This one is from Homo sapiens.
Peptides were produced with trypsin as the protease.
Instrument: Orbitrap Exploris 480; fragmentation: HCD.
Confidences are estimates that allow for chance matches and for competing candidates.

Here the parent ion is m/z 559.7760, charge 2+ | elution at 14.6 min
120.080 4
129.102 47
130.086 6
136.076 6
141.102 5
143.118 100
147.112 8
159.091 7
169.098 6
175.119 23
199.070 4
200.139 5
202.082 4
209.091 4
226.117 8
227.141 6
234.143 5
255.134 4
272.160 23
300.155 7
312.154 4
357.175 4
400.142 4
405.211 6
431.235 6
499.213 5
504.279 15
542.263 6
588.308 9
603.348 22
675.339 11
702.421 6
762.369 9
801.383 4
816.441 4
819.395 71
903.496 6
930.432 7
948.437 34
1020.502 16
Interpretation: (cam)-LEGSSGGIGER
Reliability: 0.80
Measured neutral mass: 1117.537 Da
What each peak is: 143.118 = a1; 175.119 = y1; 202.082 = internal-SGG; 272.160 = a2; 300.155 = b2; 357.175 = b3; 588.308 = y6; 675.339 = y7; 762.369 = y8; 801.383 = y9-H2O; 819.395 = y9; 930.432 = y10-H2O; 948.437 = y10